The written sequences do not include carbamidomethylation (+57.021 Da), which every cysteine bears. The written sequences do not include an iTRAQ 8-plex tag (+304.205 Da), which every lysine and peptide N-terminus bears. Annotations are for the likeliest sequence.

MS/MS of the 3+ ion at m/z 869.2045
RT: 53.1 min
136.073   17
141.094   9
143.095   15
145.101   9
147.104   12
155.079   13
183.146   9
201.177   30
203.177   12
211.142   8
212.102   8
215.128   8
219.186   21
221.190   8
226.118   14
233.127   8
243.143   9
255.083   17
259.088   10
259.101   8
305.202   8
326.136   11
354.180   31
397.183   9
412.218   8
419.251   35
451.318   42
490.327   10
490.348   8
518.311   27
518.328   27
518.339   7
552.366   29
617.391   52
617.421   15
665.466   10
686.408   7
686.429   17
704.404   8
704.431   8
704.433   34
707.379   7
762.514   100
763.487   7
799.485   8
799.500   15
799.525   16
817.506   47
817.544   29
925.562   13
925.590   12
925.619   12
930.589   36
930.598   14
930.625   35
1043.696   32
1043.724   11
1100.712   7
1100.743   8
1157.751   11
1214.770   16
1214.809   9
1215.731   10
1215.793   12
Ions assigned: y4 762.51 | b3 617.39 | b5 817.51 | y1 451.32 | b6 930.59 | b1 419.25 | b7 1043.70 | int PGAQ 354.18 | y2 552.37 | b2 518.33 | immonium Y 136.07 | b5-18 799.50 | int PGA 226.12 | y5 925.56 | a2 490.33 | b4 704.43 | int GGP 212.10 | b4-18 686.41 | b8 1100.71
Best hit: NVVSIILGGGPGAQLYPITK 50%; or NVVSIILGGGPGAQLYPLTK 50%
I/L variants: identical fragment masses.
Measured neutral mass: 2604.592 Da

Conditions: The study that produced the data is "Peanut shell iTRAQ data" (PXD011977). The sample derives from Arachis hypogaea. Conditions of this sample: run type: fraction series; material: shell; extract: high-pH reversed-phase peptide fraction; itraq channels: mixed treatment conditions. Peptides were produced with trypsin as the protease. The spectra were recorded on TripleTOF 5600.